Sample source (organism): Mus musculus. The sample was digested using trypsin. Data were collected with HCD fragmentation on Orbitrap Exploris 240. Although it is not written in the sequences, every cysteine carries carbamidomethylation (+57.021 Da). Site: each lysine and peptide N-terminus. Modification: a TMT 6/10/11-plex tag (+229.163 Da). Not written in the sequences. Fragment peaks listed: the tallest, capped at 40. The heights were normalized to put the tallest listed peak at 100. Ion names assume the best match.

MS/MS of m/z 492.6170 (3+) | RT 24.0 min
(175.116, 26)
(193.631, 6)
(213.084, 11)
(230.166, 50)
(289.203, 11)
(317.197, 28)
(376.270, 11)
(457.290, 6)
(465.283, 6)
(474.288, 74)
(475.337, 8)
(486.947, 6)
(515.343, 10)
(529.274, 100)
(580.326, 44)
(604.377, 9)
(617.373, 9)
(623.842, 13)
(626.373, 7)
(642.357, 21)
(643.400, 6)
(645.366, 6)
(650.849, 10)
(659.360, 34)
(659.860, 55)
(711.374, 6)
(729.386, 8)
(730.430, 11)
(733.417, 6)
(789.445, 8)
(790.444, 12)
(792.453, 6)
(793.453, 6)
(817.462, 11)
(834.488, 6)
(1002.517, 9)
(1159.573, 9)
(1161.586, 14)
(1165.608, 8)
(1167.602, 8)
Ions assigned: y1 +R at 175.116, y5 at 834.488, y6(2+) +L at 474.288, y8(2+) +PD at 580.326, b1 +S at 317.197, b3 +PD at 529.274, b4 +L at 642.357, b5 +S at 729.386, y2-17 at 515.343, y3-17 at 643.400, y4-17 at 730.430, y5-17 at 817.462, y6-18(2+) at 465.283, b5-18 at 711.374, a1 at 289.203, internal-PD at 213.084, intact tag at 230.166
Putative peptide: SPDLSSQKR
Estimated confidence: near certain
Other possibilities: nothing close
Chemical formula: C57[13C]8H112N16[15N]2O20 | Theoretical neutral mass: 1474.8509 Da | Mass error: -14.7 ppm | Bond coverage: 5 of 8 | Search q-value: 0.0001 | From protein: 1-phosphatidylinositol 3-phosphate 5-kinase (Pikfyve, Q9Z1T6) | Observed mass: 1474.829 Da